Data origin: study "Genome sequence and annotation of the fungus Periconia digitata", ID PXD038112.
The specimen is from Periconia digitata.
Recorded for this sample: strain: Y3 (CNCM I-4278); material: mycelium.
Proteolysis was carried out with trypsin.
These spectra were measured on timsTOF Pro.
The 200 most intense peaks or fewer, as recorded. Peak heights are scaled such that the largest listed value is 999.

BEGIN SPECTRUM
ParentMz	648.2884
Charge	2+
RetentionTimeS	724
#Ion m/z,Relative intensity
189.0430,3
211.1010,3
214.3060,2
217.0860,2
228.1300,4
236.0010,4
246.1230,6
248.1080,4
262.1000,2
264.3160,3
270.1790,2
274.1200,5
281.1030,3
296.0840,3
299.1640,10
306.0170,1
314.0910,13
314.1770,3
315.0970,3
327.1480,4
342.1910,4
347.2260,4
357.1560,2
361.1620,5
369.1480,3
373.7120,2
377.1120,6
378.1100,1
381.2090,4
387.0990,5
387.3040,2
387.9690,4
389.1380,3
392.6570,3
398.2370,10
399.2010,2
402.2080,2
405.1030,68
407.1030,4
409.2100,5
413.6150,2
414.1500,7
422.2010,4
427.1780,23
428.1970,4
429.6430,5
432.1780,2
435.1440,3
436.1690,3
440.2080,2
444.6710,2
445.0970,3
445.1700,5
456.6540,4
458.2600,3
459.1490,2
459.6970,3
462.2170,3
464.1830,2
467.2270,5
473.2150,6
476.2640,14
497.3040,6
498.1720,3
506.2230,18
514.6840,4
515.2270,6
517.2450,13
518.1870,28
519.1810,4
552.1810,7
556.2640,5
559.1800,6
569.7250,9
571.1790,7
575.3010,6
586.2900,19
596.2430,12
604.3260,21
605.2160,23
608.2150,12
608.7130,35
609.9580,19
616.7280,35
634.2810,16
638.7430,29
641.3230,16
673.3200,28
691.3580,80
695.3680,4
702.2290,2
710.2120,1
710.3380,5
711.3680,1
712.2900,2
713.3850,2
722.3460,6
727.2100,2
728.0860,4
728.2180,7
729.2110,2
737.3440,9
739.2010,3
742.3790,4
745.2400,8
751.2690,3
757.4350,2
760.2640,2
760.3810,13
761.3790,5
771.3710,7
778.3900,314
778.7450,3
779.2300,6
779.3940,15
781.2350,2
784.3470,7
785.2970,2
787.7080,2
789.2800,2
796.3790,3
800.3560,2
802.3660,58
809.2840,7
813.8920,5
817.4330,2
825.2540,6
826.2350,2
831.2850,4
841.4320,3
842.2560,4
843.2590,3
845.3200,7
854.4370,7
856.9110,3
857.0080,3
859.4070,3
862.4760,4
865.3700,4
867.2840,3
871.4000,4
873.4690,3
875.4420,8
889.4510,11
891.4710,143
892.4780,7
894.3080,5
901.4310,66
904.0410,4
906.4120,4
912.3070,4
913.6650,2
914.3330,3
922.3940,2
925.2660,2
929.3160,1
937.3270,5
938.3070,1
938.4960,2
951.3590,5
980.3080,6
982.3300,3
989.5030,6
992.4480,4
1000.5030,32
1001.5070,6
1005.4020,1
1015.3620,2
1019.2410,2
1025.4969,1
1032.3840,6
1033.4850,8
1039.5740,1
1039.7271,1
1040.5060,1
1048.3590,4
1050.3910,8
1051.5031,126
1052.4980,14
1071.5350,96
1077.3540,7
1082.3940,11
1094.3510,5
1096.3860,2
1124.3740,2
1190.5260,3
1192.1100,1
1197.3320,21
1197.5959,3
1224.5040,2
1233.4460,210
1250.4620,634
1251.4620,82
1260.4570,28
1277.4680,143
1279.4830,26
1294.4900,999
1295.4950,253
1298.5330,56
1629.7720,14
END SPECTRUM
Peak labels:
347.2260  y3
476.2640  y4
604.3260  y5
691.3580  y6
778.3900  y7
891.4710  y8
1051.5031  y9
405.1030  b3
518.1870  b4
605.2160  b5
1050.3910  b9
458.2600  y4-H2O
760.3810  y7-H2O
873.4690  y8-H2O
1033.4850  y9-H2O
517.2450  y9-H2O^2
387.0990  b3-H2O
1032.3840  b9-H2O
377.1120  a3
761.3790  y7-H2O isotope
779.3940  y7 isotope
892.4780  y8 isotope
1052.4980  y9 isotope
Call: DEC(cam)ISSQETVK
Assignment confidence: 0.99
Next best: none close
Molecular formula: C51H86N14O23S | Error: -6.8 ppm | Matched intensity: 21% | Bonds covered: 8 of 10 | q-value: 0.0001 | From protein: Uncharacterized protein (PDIGIT_LOCUS394, A0A9W4U1A0) | Stretches of unproven order: D1-E2, V10-K11